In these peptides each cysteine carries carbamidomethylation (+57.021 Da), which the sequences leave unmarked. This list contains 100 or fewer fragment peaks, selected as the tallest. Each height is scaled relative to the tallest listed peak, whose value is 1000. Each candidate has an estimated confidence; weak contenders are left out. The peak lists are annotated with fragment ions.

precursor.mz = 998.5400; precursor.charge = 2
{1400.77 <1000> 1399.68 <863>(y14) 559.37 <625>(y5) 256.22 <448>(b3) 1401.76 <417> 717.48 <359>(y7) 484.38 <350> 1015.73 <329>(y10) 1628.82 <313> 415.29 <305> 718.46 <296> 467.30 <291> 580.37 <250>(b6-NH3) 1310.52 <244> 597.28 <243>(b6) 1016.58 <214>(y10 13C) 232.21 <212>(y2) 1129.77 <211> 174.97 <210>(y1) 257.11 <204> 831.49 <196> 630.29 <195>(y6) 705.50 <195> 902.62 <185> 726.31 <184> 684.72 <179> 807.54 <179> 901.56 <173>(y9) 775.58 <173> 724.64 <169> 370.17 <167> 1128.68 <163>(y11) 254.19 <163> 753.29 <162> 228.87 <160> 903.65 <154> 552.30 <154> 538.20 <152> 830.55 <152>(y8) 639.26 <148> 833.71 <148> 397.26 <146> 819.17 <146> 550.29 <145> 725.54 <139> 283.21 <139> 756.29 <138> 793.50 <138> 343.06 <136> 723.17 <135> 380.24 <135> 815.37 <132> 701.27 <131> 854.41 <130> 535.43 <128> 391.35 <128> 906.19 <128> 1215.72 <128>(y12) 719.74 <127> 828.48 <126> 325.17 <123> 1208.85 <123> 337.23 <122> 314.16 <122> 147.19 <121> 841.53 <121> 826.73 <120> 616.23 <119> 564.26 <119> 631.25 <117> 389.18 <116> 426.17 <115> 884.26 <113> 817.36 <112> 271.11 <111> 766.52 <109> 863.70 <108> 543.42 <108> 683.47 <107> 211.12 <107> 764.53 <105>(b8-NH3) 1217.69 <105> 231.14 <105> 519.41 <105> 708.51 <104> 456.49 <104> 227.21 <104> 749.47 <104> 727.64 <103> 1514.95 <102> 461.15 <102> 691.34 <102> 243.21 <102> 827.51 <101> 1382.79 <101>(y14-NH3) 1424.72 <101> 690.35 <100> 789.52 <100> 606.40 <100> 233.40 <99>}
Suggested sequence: AAILNNPSSLNALSAPMVGR (very high)
Elemental formula: C85H146N26O27S | Monoisotopic mass: 1995.0571 Da | Explained intensity: 27% | Bonds covered: 12 of 19 | Precursor neutral mass: 1995.065 Da

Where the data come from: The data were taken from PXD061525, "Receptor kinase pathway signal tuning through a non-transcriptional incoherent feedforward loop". Species of origin: Arabidopsis thaliana. Sample details: treatment: CLE45 peptide; material: seedlings; dose: 20 nM; time: 2 h treatment; extract: anti-GFP immunoprecipitate, MAKR5 gel band 60-100 kDa. Cleavage enzyme: trypsin. Spectrometer: Orbitrap Fusion. The fragment scans are low resolution (about ±0.5 m/z).